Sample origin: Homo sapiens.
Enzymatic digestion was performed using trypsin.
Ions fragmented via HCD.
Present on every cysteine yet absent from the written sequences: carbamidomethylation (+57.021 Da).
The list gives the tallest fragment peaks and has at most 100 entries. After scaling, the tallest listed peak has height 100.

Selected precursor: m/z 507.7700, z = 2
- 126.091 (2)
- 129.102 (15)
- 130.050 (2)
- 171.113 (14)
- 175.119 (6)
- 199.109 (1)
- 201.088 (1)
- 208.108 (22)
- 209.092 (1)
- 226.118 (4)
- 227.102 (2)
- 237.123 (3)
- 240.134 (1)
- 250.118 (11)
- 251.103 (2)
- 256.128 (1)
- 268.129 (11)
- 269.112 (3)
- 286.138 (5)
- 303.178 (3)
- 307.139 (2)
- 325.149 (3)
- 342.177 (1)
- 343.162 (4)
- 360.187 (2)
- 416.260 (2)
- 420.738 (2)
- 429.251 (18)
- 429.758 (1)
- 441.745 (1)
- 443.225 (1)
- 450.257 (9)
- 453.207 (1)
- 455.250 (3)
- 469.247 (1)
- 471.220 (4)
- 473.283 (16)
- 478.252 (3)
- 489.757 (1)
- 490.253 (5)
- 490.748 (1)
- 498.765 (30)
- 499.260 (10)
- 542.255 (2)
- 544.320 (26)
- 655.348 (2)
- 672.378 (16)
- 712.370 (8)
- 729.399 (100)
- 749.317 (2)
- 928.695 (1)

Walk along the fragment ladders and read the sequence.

The precursor is at m/z 507.7700, its charge is 2+, and its neutral mass is 1013.525 Da.

Reading from the C-terminal end, the y series starts at water plus a proton (19.018):
y1 175.119: +156.101 = R
y2 303.178: +128.059 = Q
y3 416.260: +113.082 = L/I
y4 473.283: +57.023 = G
y5 544.320: +71.037 = A
y6 672.378: +128.058 = Q
y7 729.399: +57.021 = G
MH+ minus the last y ion: 285.13 = maybe E + R, or V + W; order not shown

With a proton (1.007) as the starting point, the b ladder from the N-terminus reads:
b2 286.138: +285.131 = maybe E + R, or V + W; order not shown
b3 343.162: +57.024 = G
b4 471.220: +128.058 = Q
b5 542.255: +71.035 = A

What the steps support is [gap 285.131]GQAGLQR; they leave the rest open. L is written for L/I.

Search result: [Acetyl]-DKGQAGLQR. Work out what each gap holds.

285.131: [Acetyl]-DK, 285.132 by calculation
Whole peptide: calculated 1013.525 Da, measured 1013.525.

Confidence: high, 99%
Explained peaks:
130.05,a1
171.11,int. GL
175.12,y1
268.13,b2-H2O
269.11,b2-NH3
286.14,b2
303.18,y2
325.15,b3-H2O
343.16,b3
416.26,y3
420.74,y8-NH3++
429.25,y8++
443.23,a4
453.21,b4-H2O
471.22,b4
473.28,y4
498.77,parent-H2O++
499.26,parent-NH3++
542.26,b5
544.32,y5
655.35,y6-NH3
672.38,y6
729.40,y7